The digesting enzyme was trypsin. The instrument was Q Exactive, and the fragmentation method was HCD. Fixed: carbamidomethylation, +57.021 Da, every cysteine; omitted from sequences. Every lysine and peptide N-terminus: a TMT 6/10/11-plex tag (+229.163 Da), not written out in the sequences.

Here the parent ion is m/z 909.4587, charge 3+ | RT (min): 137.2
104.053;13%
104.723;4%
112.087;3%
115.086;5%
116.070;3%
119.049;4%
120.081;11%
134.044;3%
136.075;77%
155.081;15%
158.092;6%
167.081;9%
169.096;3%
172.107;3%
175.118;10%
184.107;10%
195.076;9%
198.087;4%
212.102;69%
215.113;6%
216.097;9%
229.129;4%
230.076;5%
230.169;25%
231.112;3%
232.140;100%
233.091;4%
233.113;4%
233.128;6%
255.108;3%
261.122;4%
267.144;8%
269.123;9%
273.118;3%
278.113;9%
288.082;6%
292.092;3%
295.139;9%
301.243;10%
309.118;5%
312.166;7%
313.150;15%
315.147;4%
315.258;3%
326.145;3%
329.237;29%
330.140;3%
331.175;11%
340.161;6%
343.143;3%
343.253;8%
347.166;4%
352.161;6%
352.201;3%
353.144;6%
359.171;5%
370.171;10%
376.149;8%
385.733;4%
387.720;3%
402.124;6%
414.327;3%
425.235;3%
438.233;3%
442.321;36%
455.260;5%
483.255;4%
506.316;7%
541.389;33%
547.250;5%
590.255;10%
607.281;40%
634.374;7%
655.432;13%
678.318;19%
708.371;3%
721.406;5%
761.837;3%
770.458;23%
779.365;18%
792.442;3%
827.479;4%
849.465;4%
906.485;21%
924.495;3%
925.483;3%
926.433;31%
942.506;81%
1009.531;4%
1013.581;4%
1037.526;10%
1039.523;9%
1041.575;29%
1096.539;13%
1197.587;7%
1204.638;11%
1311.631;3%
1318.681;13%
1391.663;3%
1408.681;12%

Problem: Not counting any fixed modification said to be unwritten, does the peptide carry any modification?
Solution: Nope.

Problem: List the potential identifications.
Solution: {"VLVNDGDVYNPNTGIFTAPYDGR": "secure"}

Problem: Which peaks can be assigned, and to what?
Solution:
y1	175.12
y2	232.14
y3	347.17
y5	607.28
y6	678.32
y7	779.37
y8	926.43
y9	1039.52
y10	1096.54
y11	1197.59
y12	1311.63
y13	1408.68
b1	329.24
b2	442.32
b3	541.39
b4	655.43
b5	770.46
b6	827.48
b7	942.51
b8	1041.58
b9	1204.64
b10	1318.68
y1-NH3	158.09
y2-NH3	215.11
y3-NH3	330.14
y5-NH3	590.26
y5-H2O 2+	295.14
y13-NH3	1391.66
b7-H2O	924.50
b7-NH3	925.48
a1	301.24
a2	414.33
a8	1013.58
int(AP)	169.10
int(NP-CO)	184.11
int(NT-H2O)	198.09
int(NP)	212.10
int(NT)	216.10
int(ND)	230.08
int(PY-CO)	233.13
int(NTG-H2O)	255.11
int(PY)	261.12
int(NTG)	273.12
int(YN)	278.11
int(DGD)	288.08
int(PNT)	313.15
int(NPN)	326.15
int(PNTG)	370.17
int(PYD)	376.15
int(NDGD)	402.12
int(PNTGI)	483.26
imm. R-NH3	112.09
imm. F	120.08
imm. Y	136.08
cleaved tag	230.17

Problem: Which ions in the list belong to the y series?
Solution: y1, y2, y3, y5, y6, y7, y8, y9, y10, y11, y12 and y13.